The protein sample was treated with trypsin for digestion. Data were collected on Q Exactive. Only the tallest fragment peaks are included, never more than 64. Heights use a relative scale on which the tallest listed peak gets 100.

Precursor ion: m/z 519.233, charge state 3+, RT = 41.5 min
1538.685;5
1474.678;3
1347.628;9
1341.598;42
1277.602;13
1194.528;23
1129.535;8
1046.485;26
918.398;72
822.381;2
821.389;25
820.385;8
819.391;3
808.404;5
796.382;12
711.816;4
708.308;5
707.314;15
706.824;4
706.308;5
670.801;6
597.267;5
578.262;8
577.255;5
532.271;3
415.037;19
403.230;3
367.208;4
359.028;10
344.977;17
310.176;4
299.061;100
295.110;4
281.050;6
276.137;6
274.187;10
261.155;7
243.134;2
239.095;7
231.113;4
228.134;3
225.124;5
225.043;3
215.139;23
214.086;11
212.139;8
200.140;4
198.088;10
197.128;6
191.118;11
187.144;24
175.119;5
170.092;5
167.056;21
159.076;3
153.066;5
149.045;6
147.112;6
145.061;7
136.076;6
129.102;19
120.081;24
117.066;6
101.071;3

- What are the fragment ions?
  175.119 y1; 274.187 y2; 403.230 y3; 532.271 y4; 918.398 y7; 1046.485 y8; 597.267 y9 2+; 670.801 y10 2+; 145.061 b2; 1129.535 y9-CH4SO; 1347.628 y11-CH4SO; 198.088 b3-H2O; 117.066 a2; 120.081 imm. F

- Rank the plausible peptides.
  GSAFM(+15.99)KPC(+57.02)EEEVR (confidence 0.99)

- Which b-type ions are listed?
  b2.